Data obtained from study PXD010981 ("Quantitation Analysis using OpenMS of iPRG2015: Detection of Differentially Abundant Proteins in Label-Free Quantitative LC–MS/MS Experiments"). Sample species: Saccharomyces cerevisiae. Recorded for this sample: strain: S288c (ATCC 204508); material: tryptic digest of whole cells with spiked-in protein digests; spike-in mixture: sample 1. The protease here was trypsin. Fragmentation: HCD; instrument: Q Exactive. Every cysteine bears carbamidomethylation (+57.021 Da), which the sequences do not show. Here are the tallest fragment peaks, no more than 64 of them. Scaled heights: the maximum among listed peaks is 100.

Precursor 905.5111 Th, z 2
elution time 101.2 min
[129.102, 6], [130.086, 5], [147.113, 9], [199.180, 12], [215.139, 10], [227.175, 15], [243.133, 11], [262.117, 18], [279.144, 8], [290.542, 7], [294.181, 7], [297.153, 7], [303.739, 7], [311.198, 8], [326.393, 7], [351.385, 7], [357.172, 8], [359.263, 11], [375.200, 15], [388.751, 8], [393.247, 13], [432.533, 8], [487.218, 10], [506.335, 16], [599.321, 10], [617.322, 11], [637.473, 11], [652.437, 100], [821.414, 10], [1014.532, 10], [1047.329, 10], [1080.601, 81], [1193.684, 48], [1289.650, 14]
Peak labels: 129.102 y1-H2O; 130.086 y1-NH3; 147.113 y1; 199.180 int(LL-CO); 215.139 a2; 227.175 int(LL); 243.133 b2; 262.117 int(FN); 294.181 int(PPV); 359.263 y3; 375.200 int(LFN); 393.247 int(PPVV); 487.218 b4-NH3; 506.335 int(PPVVI); 599.321 b5-H2O; 617.322 b5; 652.437 y6; 1080.601 y10; 1193.684 y11
Candidate: ELFNLLGENQPPVVIK
ID confidence: fairly high
Mods: none
Elemental formula: C84H136N20O24
Matched intensity: 76%
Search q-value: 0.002
From protein: SWR1-complex protein 4 (SWC4, P53201)
Precursor neutral mass: 1809.008 Da